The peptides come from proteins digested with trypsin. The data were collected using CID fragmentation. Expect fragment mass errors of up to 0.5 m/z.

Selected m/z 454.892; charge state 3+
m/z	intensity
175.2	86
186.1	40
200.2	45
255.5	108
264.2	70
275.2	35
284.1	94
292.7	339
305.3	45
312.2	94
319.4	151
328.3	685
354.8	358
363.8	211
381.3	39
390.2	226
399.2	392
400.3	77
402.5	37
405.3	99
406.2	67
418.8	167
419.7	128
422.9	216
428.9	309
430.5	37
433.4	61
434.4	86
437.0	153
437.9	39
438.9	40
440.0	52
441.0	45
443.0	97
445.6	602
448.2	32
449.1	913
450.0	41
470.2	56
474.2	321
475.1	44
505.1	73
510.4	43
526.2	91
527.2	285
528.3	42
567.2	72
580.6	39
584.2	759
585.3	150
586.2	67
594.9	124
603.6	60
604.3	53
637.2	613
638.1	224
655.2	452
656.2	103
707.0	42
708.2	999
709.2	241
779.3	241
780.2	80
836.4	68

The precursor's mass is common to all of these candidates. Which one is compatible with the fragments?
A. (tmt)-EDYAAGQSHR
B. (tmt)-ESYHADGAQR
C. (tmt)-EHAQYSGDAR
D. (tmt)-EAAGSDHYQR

Chosen: A ((tmt)-EDYAAGQSHR). The b and y ion matches total 18 for A, 2 for B, 6 for C and 5 for D.

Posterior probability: 99%
Fragment annotation: 175.2 = y1 | 312.2 = y2 | 399.2 = y3 | 527.2 = y4 | 584.2 = y5 | 292.7 = y5++ | 655.2 = y6 | 328.3 = y6++ | 363.8 = y7++ | 445.6 = y8++ | 474.2 = b2 | 637.2 = b3 | 708.2 = b4 | 779.3 = b5 | 390.2 = b5++ | 836.4 = b6 | 418.8 = b6++ | 526.2 = b8++ | 594.9 = b9++ | 354.8 = b4++ or y7-H2O++ | 449.1 = precursor-H2O+++ | 400.3 = y3 isotope | 475.1 = b2 isotope | 528.3 = y4 isotope | 585.3 = y5 isotope | 638.1 = b3 isotope | 656.2 = y6 isotope | 709.2 = b4 isotope | 780.2 = b5 isotope